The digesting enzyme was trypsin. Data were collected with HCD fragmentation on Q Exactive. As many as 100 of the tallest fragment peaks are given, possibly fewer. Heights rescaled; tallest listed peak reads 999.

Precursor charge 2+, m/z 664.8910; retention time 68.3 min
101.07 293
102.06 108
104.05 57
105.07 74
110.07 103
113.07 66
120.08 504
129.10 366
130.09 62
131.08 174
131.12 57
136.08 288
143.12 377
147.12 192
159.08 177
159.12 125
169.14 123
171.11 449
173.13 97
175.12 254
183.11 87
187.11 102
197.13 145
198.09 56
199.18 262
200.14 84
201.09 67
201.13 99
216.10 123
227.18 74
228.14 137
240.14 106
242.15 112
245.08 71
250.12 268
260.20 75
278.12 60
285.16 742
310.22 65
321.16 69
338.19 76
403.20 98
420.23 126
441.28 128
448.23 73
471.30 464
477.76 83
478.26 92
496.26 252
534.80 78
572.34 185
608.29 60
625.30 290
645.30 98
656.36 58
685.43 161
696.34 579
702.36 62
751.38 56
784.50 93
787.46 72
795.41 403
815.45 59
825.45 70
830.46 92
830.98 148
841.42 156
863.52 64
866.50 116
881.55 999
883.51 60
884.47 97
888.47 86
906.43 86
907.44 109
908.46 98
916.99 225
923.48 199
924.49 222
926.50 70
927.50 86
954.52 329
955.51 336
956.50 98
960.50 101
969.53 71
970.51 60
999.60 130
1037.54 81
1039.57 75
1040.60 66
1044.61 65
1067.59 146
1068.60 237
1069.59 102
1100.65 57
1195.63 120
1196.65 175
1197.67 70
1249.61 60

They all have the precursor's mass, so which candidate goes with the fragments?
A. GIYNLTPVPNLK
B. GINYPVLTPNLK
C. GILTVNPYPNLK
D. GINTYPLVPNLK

GINYPVLTPNLK, labeled B. The b and y ion matches total 9 for A, 14 for B, 6 for C and 8 for D.

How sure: very high
Ions assigned:
m/z 129.10: y1-H2O
m/z 130.09: y1-NH3
m/z 136.08: Y immonium
m/z 143.12: a2
m/z 147.12: y1
m/z 171.11: b2
m/z 260.20: y2
m/z 285.16: b3
m/z 310.22: int(PVL)
m/z 420.23: a4
m/z 441.28: y8++
m/z 448.23: b4
m/z 471.30: y4
m/z 572.34: y5
m/z 656.36: precursor-NH3++
m/z 685.43: y6
m/z 784.50: y7
m/z 863.52: y8-H2O
m/z 881.55: y8
m/z 955.51: b9
m/z 1044.61: y9
m/z 1069.59: b10